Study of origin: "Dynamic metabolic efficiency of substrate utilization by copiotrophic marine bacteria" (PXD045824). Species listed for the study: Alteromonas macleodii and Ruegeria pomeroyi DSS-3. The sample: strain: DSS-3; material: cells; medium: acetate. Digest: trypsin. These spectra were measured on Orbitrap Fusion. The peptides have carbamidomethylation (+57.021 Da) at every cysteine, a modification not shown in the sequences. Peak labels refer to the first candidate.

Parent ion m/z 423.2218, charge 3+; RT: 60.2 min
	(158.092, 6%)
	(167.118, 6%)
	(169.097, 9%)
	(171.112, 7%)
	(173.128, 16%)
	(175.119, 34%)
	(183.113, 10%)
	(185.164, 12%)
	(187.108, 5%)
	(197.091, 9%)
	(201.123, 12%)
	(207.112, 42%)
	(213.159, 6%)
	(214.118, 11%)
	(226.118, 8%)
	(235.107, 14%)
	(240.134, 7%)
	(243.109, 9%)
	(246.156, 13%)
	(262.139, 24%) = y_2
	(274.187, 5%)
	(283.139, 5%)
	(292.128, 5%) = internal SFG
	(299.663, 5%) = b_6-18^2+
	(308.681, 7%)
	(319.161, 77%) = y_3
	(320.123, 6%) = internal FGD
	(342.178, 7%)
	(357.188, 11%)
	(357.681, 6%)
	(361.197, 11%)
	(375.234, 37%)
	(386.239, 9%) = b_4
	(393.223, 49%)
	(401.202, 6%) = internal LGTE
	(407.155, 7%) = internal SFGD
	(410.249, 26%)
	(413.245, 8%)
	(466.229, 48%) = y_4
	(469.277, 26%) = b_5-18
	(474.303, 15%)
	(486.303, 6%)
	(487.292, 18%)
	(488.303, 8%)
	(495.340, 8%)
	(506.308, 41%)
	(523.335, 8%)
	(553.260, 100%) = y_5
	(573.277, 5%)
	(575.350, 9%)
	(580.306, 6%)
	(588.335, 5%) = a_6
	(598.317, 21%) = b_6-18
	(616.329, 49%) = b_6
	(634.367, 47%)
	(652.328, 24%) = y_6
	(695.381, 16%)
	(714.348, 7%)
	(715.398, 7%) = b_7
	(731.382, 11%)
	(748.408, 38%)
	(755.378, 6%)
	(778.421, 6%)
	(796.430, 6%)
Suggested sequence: KSLGTEVSFGDK
Reliability: confident, 99%
Runners-up: nothing close
Elemental formula: C55H90N14O20 | Mass error: -1.6 ppm | Intensity explained: 38% | Protein match: Aspartate-semialdehyde dehydrogenase (asd, Q5LM52) | Protein positions: 39-50 | Neutral mass: 1266.644 Da | Residues the ladder does not order: K1-G4, T5-E6, D11-K12